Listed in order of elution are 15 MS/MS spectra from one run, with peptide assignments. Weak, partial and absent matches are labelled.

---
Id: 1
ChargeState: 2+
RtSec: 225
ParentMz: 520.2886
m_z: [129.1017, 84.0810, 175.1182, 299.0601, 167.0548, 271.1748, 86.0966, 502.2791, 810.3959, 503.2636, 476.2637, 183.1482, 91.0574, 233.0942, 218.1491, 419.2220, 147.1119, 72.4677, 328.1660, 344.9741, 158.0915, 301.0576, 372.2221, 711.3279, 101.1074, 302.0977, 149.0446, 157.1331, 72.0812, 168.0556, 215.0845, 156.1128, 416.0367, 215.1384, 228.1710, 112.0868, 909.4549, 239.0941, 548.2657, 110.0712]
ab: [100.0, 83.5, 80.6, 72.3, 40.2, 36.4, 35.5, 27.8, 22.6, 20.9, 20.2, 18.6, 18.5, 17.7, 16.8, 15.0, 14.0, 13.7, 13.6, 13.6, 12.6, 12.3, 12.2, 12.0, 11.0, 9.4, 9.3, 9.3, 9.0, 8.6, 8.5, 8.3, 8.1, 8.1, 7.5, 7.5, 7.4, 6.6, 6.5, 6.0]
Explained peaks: 147.1119 [y1 +K] | 419.2220 [y5] | 548.2657 [y6 +E] | 711.3279 [y7 +Y] | 810.3959 [y8 +V] | 909.4549 [y9 +V] | 228.1710 [b2 +KV] | 129.1017 [y1-18] | 101.1074 [a1] | 72.0812 [imm(V)] | 84.0810 [imm(K-17)]
Top candidate: KVVYEGGGTK as its M+2 isotope
Reliability: 0.90
Modifications: none | Elemental formula: C46H76N12O15 | Theoretical neutral mass: 1036.5553 Da | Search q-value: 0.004 | Species: Nitrospira moscoviensis | Measured neutral mass: 1038.563 Da (M+2 peak)

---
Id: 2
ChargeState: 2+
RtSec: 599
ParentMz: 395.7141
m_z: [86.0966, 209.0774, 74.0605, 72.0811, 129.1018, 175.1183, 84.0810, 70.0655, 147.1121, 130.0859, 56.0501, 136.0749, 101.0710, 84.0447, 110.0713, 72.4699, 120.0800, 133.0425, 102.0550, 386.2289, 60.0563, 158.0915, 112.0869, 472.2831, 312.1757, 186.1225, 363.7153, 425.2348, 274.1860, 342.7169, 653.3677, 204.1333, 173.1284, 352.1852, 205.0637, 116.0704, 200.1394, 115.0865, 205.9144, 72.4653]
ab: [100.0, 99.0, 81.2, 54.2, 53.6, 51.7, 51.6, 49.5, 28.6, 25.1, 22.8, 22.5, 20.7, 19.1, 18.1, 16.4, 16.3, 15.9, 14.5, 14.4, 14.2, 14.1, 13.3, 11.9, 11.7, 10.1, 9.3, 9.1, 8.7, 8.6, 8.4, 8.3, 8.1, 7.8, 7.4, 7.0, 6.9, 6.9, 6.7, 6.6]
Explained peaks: 175.1183 [y1 +R] | 274.1860 [y2 +V] | 205.0637 [b2 +M[Oxidation]G] | 158.0915 [y1-17] | 363.7153 [p-64^2] | 72.0811 [imm(V)] | 84.0447 [imm(Q-17)] | 86.0966 [imm(L/I)] | 101.0710 [imm(Q)] | 112.0869 [imm(R-17)]
Top candidate: M[Oxidation]GAQLVR
Reliability: 0.25
Measured neutral mass: 789.414 Da

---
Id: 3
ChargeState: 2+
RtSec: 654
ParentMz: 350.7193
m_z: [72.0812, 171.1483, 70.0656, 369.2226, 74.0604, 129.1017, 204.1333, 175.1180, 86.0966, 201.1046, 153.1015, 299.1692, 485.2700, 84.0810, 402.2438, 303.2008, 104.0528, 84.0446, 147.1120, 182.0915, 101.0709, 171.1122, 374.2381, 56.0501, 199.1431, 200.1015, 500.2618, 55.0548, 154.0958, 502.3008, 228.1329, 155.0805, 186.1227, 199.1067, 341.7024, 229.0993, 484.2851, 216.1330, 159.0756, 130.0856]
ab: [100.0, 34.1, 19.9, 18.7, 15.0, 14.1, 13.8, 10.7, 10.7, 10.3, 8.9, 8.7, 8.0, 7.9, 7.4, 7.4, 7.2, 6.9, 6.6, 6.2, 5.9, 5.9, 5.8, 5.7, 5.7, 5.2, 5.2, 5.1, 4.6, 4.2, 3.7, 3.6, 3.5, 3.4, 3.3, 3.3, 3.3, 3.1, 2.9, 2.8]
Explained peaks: 147.1120 [y1 +K] | 204.1333 [y2 +G] | 303.2008 [y3 +V] | 374.2381 [y4 +A] | 502.3008 [y5 +Q] | 199.1431 [b2 +VV] | 129.1017 [y1-18] | 130.0856 [y1-17] | 186.1227 [y2-18] | 485.2700 [y5-17] | 171.1483 [a2] | 171.1122 [AV internal] | 200.1015 [QA internal] | 228.1329 [VQ internal] | 299.1692 [VQA internal] | 72.0812 [imm(V)] | 84.0446 [imm(Q-17)] | 84.0810 [imm(K-17)] | 101.0709 [imm(Q)]
Top candidate: VVQAVGK
Reliability: 0.99
Modifications: none | Elemental formula: C31H57N9O9 | Theoretical neutral mass: 699.4279 Da | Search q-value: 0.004 | Species: Nitrospira moscoviensis | Measured neutral mass: 699.424 Da | Cleavage: one end was not made by the enzyme

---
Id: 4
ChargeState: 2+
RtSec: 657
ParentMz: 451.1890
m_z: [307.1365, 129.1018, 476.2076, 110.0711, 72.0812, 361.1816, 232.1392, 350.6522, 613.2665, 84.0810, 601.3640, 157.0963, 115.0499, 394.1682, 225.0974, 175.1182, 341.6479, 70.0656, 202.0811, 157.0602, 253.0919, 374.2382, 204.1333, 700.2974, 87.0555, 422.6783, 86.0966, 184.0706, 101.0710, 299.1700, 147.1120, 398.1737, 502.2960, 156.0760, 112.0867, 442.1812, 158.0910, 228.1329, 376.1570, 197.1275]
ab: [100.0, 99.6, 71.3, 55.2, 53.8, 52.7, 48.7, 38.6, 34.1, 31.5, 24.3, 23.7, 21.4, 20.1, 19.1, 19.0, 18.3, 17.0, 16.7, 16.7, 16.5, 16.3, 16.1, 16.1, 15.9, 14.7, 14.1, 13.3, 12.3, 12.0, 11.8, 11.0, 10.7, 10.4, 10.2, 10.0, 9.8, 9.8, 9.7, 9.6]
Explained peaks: 175.1182 [y1 +R] | 232.1392 [y2 +G] | 361.1816 [y3 +E] | 476.2076 [y4 +D] | 613.2665 [y5 +H] | 307.1365 [y5^2] | 700.2974 [y6 +S] | 350.6522 [y6^2] | 394.1682 [y7^2 +S] | 422.6783 [y8^2 +G] | 115.0499 [b2 +GG] | 202.0811 [b3 +S] | 158.0910 [y1-17] | 341.6479 [y6-18^2] | 184.0706 [b3-18] | 87.0555 [a2] | 442.1812 [p-18^2] | 225.0974 [SH internal] | 253.0919 [HD internal] | 110.0711 [imm(H)] | 112.0867 [imm(R-17)]
Top candidate: GGSSHDEGR
Reliability: 0.99
Modifications: none | Elemental formula: C33H52N14O16 | Theoretical neutral mass: 900.3686 Da | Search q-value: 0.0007 | Species: Nitrospira moscoviensis | Measured neutral mass: 900.363 Da | Cleavage: one end was not made by the enzyme

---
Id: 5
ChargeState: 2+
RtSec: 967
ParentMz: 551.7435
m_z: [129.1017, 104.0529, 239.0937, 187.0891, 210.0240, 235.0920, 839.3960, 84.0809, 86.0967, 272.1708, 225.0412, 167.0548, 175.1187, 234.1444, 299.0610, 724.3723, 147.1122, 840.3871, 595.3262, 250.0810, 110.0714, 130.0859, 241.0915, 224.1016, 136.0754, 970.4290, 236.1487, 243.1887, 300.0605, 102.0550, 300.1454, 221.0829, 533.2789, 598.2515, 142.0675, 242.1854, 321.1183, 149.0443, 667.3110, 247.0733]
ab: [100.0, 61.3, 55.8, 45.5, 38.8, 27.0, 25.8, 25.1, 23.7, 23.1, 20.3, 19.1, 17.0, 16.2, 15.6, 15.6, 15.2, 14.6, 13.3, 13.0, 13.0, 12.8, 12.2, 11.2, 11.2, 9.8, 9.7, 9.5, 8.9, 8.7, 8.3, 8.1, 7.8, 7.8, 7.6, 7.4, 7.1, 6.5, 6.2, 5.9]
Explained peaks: 175.1187 [y1 +R] | 272.1708 [y2 +P] | 595.3262 [y5 +SVH] | 724.3723 [y6 +E] | 839.3960 [y7 +D] | 970.4290 [y8 +M] | 235.0920 [a2] | 102.0550 [imm(E)] | 104.0529 [imm(M)] | 110.0714 [imm(H)]
Top candidate: MMDESVHPR as its M+1 isotope
Reliability: 0.99
Modifications: none | Elemental formula: C44H72N14O15S2 | Theoretical neutral mass: 1100.4743 Da | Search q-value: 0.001 | Species: Nitrospira moscoviensis | Measured neutral mass: 1101.472 Da (M+1 peak)

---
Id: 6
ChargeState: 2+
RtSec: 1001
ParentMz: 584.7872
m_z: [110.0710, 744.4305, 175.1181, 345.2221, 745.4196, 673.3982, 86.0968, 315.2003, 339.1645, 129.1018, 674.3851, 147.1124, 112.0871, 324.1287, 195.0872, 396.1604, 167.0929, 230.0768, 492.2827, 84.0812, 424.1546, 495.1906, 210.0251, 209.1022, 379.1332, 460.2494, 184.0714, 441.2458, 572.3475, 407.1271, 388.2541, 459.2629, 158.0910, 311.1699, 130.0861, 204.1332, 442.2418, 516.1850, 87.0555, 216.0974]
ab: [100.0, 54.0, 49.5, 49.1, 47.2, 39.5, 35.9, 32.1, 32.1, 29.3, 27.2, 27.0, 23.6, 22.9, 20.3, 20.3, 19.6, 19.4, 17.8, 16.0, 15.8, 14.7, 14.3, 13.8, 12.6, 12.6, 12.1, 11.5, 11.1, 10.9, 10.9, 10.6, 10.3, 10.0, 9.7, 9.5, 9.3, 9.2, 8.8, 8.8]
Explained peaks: 175.1181 [y1 +R] | 345.2221 [y3 +GL] | 460.2494 [y4 +N[Deamidated]] | 674.3851 [y6 +TI] | 745.4196 [y7 +A] | 230.0768 [b2 +ND] | 424.1546 [b4 +GH] | 495.1906 [b5 +A] | 158.0910 [y1-17] | 442.2418 [y4-18] | 407.1271 [b4-17] | 87.0555 [a1] | 396.1604 [a4] | 167.0929 [GH-28 internal] | 195.0872 [GH internal] | 209.1022 [HA internal] | 86.0968 [imm(L/I)] | 110.0710 [imm(H)] | 112.0871 [imm(R-17)]
Top candidate: NDGHATIN[Deamidated]GLR
Reliability: 0.75
Close rivals: NDGHATINGLR as its M+1 isotope (0.10)
The 1 Da shift has two readings: isotope or deamidation.
Species: Nitrospira moscoviensis | Measured neutral mass: 1167.560 Da

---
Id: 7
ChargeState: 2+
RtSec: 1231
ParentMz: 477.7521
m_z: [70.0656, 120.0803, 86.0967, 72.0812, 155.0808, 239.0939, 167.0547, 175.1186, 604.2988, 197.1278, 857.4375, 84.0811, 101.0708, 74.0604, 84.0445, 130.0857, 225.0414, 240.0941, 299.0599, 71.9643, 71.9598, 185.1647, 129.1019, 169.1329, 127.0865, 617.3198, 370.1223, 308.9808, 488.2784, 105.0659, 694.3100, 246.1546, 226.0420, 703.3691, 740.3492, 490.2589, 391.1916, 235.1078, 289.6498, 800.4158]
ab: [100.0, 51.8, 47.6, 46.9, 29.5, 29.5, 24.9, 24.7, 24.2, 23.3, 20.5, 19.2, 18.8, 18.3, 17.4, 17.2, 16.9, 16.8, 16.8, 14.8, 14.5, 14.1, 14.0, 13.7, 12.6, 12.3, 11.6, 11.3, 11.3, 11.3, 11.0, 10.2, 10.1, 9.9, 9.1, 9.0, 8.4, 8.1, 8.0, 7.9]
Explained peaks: 175.1186 [y1 +R] | 391.1916 [y3 +SE] | 490.2589 [y4 +V] | 604.2988 [y5 +N] | 703.3691 [y6 +V] | 800.4158 [y7 +P] | 857.4375 [y8 +G] | 155.0808 [b2 +PG] | 127.0865 [a2] | 70.0656 [imm(P)] | 72.0812 [imm(V)] | 84.0445 [imm(E-18)]
Top candidate: PGPVNVSER
Reliability: 0.99
Modifications: none | Elemental formula: C40H67N13O14 | Theoretical neutral mass: 953.4930 Da | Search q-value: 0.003 | Species: Nitrospira moscoviensis | Measured neutral mass: 953.490 Da | Cleavage: one end was not made by the enzyme

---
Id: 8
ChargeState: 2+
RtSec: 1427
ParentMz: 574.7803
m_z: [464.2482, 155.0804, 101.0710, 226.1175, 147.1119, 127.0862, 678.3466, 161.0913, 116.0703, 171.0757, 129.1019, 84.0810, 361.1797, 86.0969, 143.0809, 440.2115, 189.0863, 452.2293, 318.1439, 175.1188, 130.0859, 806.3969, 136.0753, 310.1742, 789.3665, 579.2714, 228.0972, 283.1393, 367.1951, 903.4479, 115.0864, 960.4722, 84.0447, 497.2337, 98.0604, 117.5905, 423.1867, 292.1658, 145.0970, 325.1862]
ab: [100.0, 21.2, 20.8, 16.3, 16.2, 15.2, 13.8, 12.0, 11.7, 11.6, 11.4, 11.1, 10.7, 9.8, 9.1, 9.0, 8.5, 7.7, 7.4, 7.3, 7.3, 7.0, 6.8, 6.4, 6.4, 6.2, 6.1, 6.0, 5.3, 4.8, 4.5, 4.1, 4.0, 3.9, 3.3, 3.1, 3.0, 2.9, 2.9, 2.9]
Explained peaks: 147.1119 [y1 +K] | 310.1742 [y2 +Y] | 367.1951 [y3 +G] | 464.2482 [y4 +P] | 579.2714 [y5 +D] | 678.3466 [y6 +V] | 806.3969 [y7 +Q] | 903.4479 [y8 +P] | 452.2293 [y8^2] | 960.4722 [y9 +G] | 189.0863 [b2 +ST] | 129.1019 [y1-18] | 130.0859 [y1-17] | 292.1658 [y2-18] | 789.3665 [y7-17] | 171.0757 [b2-18] | 228.0972 [b3-18] | 161.0913 [a2] | 127.0862 [GP-28 internal] | 155.0804 [GP internal] | 226.1175 [PQ internal] | 283.1393 [GPQ internal] | 318.1439 [PGY internal] | 325.1862 [PQV internal] | 440.2115 [PQVD internal] | 84.0447 [imm(Q-17)] | 84.0810 [imm(K-17)] | 101.0710 [imm(Q)] | 136.0753 [imm(Y)]
Top candidate: STGPQVDPGYK
Reliability: 0.99
Modifications: none | Elemental formula: C50H77N13O18 | Theoretical neutral mass: 1147.5510 Da | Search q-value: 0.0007 | Species: Nitrospira moscoviensis | Measured neutral mass: 1147.546 Da | Cleavage: one end was not made by the enzyme

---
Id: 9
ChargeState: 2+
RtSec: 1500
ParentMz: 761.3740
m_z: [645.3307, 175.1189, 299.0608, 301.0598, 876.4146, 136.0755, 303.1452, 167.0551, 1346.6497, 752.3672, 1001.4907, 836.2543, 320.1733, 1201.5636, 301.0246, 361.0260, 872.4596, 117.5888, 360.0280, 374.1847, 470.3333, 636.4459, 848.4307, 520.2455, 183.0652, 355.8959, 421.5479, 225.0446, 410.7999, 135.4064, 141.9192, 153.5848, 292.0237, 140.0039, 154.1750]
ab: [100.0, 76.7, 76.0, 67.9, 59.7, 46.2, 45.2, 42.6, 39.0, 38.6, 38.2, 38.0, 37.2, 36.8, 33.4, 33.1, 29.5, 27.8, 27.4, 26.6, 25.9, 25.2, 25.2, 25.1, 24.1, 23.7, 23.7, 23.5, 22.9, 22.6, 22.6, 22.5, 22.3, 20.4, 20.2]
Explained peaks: 175.1189 [y1 +R] | 645.3307 [y6] | 872.4596 [y8 +NI] | 1001.4907 [y9 +E] | 1201.5636 [y11 +AE] | 320.1733 [b2 +YR] | 520.2455 [b4 +AE] | 876.4146 [b7 +ENI] | 1346.6497 [b12] | 303.1452 [b2-17] | 374.1847 [b3-17] | 848.4307 [a7] | 752.3672 [p-17^2] | 136.0755 [imm(Y)]
Top candidate: YRAEENIPSASQR as its M+1 isotope
Reliability: 0.85
Modifications: none | Elemental formula: C63H101N21O23 | Theoretical neutral mass: 1519.7379 Da | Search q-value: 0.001 | Species: Nitrospira moscoviensis | Measured neutral mass: 1520.733 Da (M+1 peak)

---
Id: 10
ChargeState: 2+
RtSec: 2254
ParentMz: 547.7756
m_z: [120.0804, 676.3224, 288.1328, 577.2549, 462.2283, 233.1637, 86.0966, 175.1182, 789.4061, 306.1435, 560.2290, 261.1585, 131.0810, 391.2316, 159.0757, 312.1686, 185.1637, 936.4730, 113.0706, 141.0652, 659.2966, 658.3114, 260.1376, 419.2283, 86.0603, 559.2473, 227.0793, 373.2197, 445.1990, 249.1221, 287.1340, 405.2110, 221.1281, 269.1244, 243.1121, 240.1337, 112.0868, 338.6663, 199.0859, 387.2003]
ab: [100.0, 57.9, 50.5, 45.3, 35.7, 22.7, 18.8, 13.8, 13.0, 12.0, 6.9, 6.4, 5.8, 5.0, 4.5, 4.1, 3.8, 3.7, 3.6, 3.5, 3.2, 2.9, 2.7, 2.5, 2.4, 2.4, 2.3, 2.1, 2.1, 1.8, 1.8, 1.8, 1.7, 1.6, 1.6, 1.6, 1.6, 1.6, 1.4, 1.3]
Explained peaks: 175.1182 [y1 +R] | 405.2110 [y3 +TE] | 462.2283 [y4 +G] | 577.2549 [y5 +N[Deamidated]] | 676.3224 [y6 +V] | 338.6663 [y6^2] | 789.4061 [y7 +I] | 936.4730 [y8 +F] | 159.0757 [b2 +GT] | 306.1435 [b3 +F] | 419.2283 [b4 +I] | 287.1340 [y2-17] | 387.2003 [y3-18] | 445.1990 [y4-17] | 559.2473 [y5-18] | 560.2290 [y5-17] | 658.3114 [y6-18] | 659.2966 [y6-17] | 141.0652 [b2-18] | 288.1328 [b3-18] | 131.0810 [a2] | 391.2316 [a4] | 221.1281 [TF-28 internal] | 233.1637 [FI-28 internal] | 249.1221 [TF internal] | 261.1585 [FI internal] | 86.0966 [imm(L/I)] | 112.0868 [imm(R-17)] | 120.0804 [imm(F)]
Top candidate: GTFIVN[Deamidated]GTER
Reliability: 0.99
Modifications: deamidation on N6 | Elemental formula: C47H75N13O17 | Theoretical neutral mass: 1093.5404 Da | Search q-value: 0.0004 | Species: Nitrospira moscoviensis | Measured neutral mass: 1093.537 Da

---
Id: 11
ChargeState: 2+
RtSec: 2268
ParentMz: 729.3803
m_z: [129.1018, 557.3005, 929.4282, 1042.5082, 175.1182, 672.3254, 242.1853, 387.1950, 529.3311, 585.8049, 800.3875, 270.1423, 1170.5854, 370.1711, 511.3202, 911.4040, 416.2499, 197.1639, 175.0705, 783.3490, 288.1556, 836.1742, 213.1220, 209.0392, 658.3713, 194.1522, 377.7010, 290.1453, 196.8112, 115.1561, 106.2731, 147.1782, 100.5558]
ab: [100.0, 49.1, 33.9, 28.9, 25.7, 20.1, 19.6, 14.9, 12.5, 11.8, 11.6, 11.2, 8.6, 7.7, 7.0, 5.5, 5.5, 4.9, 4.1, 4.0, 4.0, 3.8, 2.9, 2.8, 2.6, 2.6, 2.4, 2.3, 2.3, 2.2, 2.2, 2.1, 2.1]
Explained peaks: 175.1182 [y1 +R] | 290.1453 [y2 +D] | 387.1950 [y3 +P] | 557.3005 [y5 +GL] | 672.3254 [y6 +N[Deamidated]] | 800.3875 [y7 +Q] | 929.4282 [y8 +E] | 1042.5082 [y9 +I] | 1170.5854 [y10 +K] | 585.8049 [y10^2] | 175.0705 [b2 +SS] | 288.1556 [b3 +L] | 416.2499 [b4 +K] | 529.3311 [b5 +I] | 658.3713 [b6 +E] | 370.1711 [y3-17] | 783.3490 [y7-17] | 911.4040 [y8-18] | 270.1423 [b3-18] | 511.3202 [b5-18] | 242.1853 [LK internal]
Top candidate: SSLKIEQN[Deamidated]GLPDR
Reliability: 0.99
Modifications: deamidation on N8 | Elemental formula: C61H104N18O23 | Theoretical neutral mass: 1456.7522 Da | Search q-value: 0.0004 | Species: Nitrospira moscoviensis | Measured neutral mass: 1456.746 Da

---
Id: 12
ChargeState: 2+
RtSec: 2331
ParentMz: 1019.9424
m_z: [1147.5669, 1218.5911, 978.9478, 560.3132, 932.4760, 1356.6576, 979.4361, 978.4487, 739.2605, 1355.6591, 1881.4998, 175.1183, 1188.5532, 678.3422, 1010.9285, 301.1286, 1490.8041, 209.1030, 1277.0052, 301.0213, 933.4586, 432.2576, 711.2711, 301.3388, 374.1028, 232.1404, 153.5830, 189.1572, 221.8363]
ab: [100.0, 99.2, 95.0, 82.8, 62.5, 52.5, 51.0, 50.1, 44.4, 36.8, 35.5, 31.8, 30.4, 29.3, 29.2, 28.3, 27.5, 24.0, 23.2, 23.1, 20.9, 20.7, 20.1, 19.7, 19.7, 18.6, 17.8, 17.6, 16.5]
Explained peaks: 175.1183 [y1 +R] | 232.1404 [y2 +G] | 432.2576 [y4 +SL] | 560.3132 [y5 +Q] | 932.4760 [y9] | 1147.5669 [y11 +SQ] | 1218.5911 [y12 +A] | 1355.6591 [y13 +H] | 678.3422 [y13^2] | 374.1028 [b3-17] | 1010.9285 [p-17^2] | 209.1030 [HA internal] | 301.1286 [YH internal] | 1356.6576 [y13+i]
Top candidate: QM[Oxidation]DEYHASQGSLDQSLGR as its M+1 isotope
Reliability: 0.85
Close rivals: Q[Deamidated]M[Oxidation]DEYHASQGSLDQSLGR (0.05)
The 1 Da shift has two readings: isotope or deamidation.
Modifications: oxidation on M2 | Elemental formula: C82H128N26O33S | Theoretical neutral mass: 2036.8858 Da | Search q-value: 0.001 | Species: Nitrospira moscoviensis | Measured neutral mass: 2037.870 Da (M+1 peak)

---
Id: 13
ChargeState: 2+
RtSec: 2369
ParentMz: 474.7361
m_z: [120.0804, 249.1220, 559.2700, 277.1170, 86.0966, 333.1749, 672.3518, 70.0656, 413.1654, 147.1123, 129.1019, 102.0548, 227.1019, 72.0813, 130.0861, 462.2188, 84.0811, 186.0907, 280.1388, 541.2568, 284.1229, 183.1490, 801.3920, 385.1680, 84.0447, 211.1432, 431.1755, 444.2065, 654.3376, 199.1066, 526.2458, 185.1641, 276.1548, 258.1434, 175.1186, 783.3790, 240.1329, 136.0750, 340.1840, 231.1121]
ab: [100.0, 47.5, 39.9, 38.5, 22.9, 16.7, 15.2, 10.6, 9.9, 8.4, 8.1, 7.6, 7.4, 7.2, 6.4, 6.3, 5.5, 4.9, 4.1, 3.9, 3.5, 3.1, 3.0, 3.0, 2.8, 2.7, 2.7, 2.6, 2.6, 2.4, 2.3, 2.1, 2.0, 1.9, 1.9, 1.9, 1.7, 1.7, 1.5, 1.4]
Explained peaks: 147.1123 [y1 +K] | 276.1548 [y2 +E] | 333.1749 [y3 +G] | 462.2188 [y4 +E] | 559.2700 [y5 +P] | 280.1388 [y5^2] | 672.3518 [y6 +L] | 801.3920 [y7 +E] | 277.1170 [b2 +FE] | 129.1019 [y1-18] | 130.0861 [y1-17] | 258.1434 [y2-18] | 444.2065 [y4-18] | 541.2568 [y5-18] | 654.3376 [y6-18] | 783.3790 [y7-18] | 249.1220 [a2] | 183.1490 [LP-28 internal] | 199.1066 [PE-28 internal] | 211.1432 [LP internal] | 227.1019 [PE internal] | 284.1229 [PEG internal] | 340.1840 [ELP internal] | 413.1654 [PEGE internal] | 70.0656 [imm(P)] | 84.0447 [imm(E-18)] | 84.0811 [imm(K-17)] | 86.0966 [imm(L/I)] | 102.0548 [imm(E)] | 120.0804 [imm(F)]
Top candidate: FELPEGEK
Reliability: 0.99
Modifications: none | Elemental formula: C43H65N9O15 | Theoretical neutral mass: 947.4600 Da | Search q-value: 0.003 | Species: Nitrospira moscoviensis | Measured neutral mass: 947.458 Da | Cleavage: one end was not made by the enzyme

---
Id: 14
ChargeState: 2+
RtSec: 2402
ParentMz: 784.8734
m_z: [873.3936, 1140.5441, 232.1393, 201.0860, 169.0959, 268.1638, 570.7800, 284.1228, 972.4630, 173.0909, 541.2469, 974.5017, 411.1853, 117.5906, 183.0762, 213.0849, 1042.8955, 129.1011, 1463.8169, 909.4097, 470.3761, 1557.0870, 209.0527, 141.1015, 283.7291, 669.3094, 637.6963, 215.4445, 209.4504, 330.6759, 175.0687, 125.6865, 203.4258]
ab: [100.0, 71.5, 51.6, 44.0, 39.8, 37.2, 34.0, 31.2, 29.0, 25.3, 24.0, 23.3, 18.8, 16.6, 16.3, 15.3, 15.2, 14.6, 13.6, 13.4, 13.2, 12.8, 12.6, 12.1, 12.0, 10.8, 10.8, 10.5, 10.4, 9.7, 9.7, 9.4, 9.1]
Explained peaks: 232.1393 [y2 +GR] | 541.2469 [y5 +GHN[Deamidated]] | 669.3094 [y6 +Q] | 873.3936 [y8 +GF] | 972.4630 [y9 +V] | 1140.5441 [y11 +PA] | 570.7800 [y11^2] | 201.0860 [b2 +EA] | 183.0762 [b2-18] | 411.1853 [b4-18] | 173.0909 [a2] | 141.1015 [PA-28 internal] | 169.0959 [PA internal] | 213.0849 [DP internal] | 268.1638 [PAV internal] | 284.1228 [DPA internal]
Top candidate: EAIDPAVGFQGHN[Deamidated]GR
Reliability: 0.98
Modifications: deamidation on N13 | Elemental formula: C67H101N21O23 | Theoretical neutral mass: 1567.7379 Da | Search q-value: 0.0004 | Species: Nitrospira moscoviensis | Measured neutral mass: 1567.732 Da

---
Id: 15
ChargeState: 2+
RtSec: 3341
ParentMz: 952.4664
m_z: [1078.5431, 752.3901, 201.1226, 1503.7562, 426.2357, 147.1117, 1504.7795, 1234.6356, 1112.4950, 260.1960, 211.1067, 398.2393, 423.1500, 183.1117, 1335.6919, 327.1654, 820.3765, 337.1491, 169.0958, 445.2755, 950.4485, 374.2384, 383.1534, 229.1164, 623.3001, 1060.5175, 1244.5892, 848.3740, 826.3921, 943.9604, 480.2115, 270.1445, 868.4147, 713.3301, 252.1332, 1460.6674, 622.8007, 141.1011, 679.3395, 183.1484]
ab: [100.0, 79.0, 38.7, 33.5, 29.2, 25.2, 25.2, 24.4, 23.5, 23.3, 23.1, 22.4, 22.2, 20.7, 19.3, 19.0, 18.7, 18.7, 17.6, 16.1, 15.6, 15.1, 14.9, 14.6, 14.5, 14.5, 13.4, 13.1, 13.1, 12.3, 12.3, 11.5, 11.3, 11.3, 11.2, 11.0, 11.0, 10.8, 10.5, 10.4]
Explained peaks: 147.1117 [y1 +K] | 260.1960 [y2 +L] | 374.2384 [y3 +N] | 445.2755 [y4 +A] | 868.4147 [y8] | 1078.5431 [y10 +PI] | 1234.6356 [y12 +GV] | 1335.6919 [y13 +T] | 1503.7562 [y15 +PA] | 752.3901 [y15^2] | 229.1164 [b2 +EV] | 826.3921 [b9] | 679.3395 [y6-18] | 211.1067 [b2-18] | 383.1534 [b4-18] | 480.2115 [b5-18] | 201.1226 [a2] | 943.9604 [p-17^2] | 141.1011 [PA-28 internal] | 169.0958 [PA internal] | 252.1332 [PAT-18 internal] | 270.1445 [PAT internal] | 327.1654 [PATG internal] | 426.2357 [PATGV internal]
Top candidate: EVGDPATGVPIGNTEANLK, carrying a sodium ion in place of a proton (+21.982 Da) at an undetermined site
Reliability: 0.90
Species: Nitrospira moscoviensis | Measured neutral mass: 1902.918 Da

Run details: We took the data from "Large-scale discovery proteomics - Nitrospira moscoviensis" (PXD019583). Organism: Nitrospira moscoviensis. Digest: trypsin. MS/MS acquired on Q Exactive.